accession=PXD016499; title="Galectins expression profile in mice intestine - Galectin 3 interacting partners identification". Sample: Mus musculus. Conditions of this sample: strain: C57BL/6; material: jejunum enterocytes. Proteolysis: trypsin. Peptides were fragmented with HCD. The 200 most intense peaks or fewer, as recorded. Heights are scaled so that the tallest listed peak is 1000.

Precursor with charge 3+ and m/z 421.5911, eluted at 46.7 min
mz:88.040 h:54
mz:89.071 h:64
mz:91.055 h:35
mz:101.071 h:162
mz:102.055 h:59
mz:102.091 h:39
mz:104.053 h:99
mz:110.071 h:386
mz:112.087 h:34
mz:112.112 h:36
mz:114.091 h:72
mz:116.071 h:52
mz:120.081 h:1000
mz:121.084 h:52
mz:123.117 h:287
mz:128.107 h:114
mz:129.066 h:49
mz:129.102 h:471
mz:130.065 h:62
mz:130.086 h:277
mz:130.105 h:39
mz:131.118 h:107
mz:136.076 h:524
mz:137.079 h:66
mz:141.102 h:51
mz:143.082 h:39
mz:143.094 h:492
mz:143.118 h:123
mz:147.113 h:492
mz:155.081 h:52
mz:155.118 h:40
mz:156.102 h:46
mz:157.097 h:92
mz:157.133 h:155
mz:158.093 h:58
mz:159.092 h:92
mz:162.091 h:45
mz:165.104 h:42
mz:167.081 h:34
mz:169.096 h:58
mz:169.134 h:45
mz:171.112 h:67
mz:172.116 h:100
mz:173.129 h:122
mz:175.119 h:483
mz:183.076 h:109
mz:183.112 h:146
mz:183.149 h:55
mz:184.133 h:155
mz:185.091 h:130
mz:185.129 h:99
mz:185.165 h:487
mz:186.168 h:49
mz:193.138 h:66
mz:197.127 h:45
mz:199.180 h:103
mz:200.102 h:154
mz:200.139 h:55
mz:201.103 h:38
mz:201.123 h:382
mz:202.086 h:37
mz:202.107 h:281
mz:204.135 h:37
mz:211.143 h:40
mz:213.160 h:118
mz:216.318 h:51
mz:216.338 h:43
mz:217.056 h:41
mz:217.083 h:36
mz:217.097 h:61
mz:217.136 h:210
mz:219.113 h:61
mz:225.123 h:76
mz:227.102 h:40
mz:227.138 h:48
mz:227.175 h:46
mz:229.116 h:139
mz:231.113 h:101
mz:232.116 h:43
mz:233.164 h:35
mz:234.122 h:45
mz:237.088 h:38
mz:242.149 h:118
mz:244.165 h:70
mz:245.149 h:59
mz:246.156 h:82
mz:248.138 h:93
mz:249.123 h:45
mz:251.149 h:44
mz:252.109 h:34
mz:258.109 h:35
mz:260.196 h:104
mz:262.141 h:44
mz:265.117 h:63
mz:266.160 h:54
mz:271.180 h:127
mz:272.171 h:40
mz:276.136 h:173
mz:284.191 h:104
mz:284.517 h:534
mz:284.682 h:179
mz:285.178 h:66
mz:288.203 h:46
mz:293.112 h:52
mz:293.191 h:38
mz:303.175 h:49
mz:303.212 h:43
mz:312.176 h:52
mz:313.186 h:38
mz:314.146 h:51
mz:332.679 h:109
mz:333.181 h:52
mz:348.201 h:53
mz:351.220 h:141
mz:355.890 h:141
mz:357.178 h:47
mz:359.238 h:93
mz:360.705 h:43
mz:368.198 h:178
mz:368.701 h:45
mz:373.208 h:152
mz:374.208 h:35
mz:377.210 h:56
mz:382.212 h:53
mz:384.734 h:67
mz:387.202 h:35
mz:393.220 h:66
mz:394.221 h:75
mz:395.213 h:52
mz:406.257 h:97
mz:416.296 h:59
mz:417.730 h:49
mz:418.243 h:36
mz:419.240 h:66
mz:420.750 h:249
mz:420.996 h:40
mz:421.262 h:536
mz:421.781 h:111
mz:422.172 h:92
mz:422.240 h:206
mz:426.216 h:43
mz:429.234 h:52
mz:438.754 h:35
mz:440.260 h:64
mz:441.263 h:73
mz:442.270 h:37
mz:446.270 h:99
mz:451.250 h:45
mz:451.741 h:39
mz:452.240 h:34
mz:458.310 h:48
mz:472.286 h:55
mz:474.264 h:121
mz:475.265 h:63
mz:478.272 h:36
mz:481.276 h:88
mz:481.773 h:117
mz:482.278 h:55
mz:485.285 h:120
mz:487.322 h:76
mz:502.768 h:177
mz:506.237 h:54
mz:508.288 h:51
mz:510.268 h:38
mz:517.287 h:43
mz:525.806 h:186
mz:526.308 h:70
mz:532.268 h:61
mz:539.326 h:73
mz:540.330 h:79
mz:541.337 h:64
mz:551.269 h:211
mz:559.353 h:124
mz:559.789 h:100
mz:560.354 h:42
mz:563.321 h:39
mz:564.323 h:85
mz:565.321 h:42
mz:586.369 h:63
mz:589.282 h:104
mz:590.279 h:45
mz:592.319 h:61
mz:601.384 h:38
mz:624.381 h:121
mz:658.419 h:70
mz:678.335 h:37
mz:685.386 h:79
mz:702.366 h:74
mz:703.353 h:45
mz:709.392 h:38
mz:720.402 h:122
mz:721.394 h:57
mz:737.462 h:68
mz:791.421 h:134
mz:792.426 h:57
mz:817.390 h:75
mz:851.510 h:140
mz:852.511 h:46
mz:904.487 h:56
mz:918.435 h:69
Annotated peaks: 147.113 y1; 260.196 y2; 487.322 y4; 244.165 y4++; 624.381 y5; 737.462 y6; 851.510 y7; 525.806 y9++; 213.160 b2; 129.102 y1-H2O; 130.086 y1-NH3; 481.773 y8-NH3++; 517.287 y9-NH3++; 508.288 b5-H2O; 185.165 a2; 101.071 imm. Q; 110.071 imm. H; 130.105 y1-H2O 13C; 186.168 a2 13C; 482.278 y8-NH3++ 13C; 526.308 y9++ 13C; 852.511 y7 13C
Top candidate: VLAQNLHNLIK (prob. 99%)
Elemental formula: C57H99N17O15; Theoretical neutral mass: 1261.7507 Da; Error: +0.6 ppm; Backbone bonds with an ion: 7 of 10; Neutral mass: 1261.751 Da; Order not fixed by the main ion series: V1-L2, A3-Q4, N8-L9
Further peaks fit a co-eluting peptide: MIVTDIYNHR/3 at m/z 421.22, with 175.119 y1; 312.176 y2; 589.282 y4; 702.366 y5; 817.390 y6; 918.435 y7